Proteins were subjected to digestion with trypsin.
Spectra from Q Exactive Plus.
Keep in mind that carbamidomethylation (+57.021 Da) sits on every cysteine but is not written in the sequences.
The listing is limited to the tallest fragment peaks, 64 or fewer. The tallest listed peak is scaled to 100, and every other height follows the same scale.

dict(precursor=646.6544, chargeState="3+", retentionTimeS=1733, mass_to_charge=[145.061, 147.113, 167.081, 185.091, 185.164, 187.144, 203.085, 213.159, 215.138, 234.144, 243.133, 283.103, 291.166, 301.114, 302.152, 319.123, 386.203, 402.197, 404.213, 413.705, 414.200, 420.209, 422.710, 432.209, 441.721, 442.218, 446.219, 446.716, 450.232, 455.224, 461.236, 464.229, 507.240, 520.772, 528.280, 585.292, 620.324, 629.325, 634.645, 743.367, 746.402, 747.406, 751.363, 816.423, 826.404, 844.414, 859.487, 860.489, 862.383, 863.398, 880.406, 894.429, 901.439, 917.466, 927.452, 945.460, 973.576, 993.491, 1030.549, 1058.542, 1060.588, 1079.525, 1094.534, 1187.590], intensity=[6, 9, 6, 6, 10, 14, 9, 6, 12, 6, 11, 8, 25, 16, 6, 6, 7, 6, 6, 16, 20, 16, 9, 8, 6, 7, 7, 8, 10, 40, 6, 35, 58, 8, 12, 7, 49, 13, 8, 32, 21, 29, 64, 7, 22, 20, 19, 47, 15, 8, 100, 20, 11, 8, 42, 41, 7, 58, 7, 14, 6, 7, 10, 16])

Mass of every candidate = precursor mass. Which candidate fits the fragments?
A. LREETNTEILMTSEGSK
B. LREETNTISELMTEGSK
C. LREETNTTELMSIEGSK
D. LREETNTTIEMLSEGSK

Candidate D.

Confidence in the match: 0.99
Explained peaks:
145.06 int(GS)
147.11 y1
187.14 int(TI-CO)
215.14 int(TI)
234.14 y2
243.13 int(IE)
291.17 y3
302.15 y6-NH3²⁺
402.20 y4-H2O
413.71 b7-H2O²⁺
414.20 b7-NH3²⁺
420.21 y4
422.71 b7²⁺
464.23 b8-H2O²⁺
507.24 y5
520.77 b9-H2O²⁺
528.28 b4
585.29 b10-H2O²⁺
620.32 y6
629.33 b5
743.37 b6
751.36 y7
816.42 a7
826.40 b7-H2O
844.41 b7
880.41 y8
917.47 a8
927.45 b8-H2O
945.46 b8
993.49 y9
1030.55 a9
1058.54 b9
1094.53 y10
1187.59 b10